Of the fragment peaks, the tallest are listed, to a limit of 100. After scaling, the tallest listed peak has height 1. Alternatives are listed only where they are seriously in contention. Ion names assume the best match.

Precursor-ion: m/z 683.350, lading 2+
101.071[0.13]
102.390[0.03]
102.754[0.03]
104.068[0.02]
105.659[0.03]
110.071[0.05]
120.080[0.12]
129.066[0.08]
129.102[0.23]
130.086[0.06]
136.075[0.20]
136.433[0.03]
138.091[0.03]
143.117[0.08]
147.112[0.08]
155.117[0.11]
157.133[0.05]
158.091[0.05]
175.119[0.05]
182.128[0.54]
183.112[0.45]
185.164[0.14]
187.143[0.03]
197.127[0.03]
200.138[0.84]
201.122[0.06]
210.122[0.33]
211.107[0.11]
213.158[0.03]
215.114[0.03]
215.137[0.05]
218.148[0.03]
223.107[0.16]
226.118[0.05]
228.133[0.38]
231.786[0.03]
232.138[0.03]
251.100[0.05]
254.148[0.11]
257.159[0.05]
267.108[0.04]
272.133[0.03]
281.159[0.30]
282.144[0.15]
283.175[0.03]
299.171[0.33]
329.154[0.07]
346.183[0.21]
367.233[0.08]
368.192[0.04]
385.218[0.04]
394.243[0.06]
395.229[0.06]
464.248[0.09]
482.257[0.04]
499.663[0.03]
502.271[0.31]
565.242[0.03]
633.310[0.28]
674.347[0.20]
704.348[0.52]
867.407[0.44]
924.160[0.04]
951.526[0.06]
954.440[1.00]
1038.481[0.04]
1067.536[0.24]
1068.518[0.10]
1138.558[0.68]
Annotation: 175.119 [y1 +R], 232.138 [y2 +G], 346.183 [y4 +GG], 502.271 [y6 +GV], 633.310 [y7 +M], 704.348 [y8 +A], 867.407 [y9 +Y], 954.440 [y10 +S], 1067.536 [y11 +L], 1138.558 [y12 +A], 228.133 [b2 +QV], 299.171 [b3 +A], 158.091 [y1-NH3], 215.114 [y2-NH3], 272.133 [y3-NH3], 329.154 [y4-NH3], 210.122 [b2-H2O], 211.107 [b2-NH3], 281.159 [b3-H2O], 282.144 [b3-NH3], 394.243 [b4-H2O], 395.229 [b4-NH3], 482.257 [b5-NH3], 101.071 [a1], 200.138 [a2], 674.347 [prec-H2O^2], 183.112 [int(LS-H2O)], 201.122 [int(LS)], 223.107 [int(SY-CO)], 251.100 [int(SY)], 136.075 [Imm-Y]
Candidates, best first: {"QVALSYAMGVGGGR": 0.99}
PTMs: none; Elemental formula: C58H96N18O18S; Monoisotopic mass: 1364.6871 Da; Bond coverage: 10 of 13; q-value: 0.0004; Order taken from the database: Q1-V2, G9-V10

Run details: The digestion used trypsin. Mass spectrometer used: Q Exactive. Peaks come from MaxQuant's processed lists, in which most multiply charged fragments are given as 1+.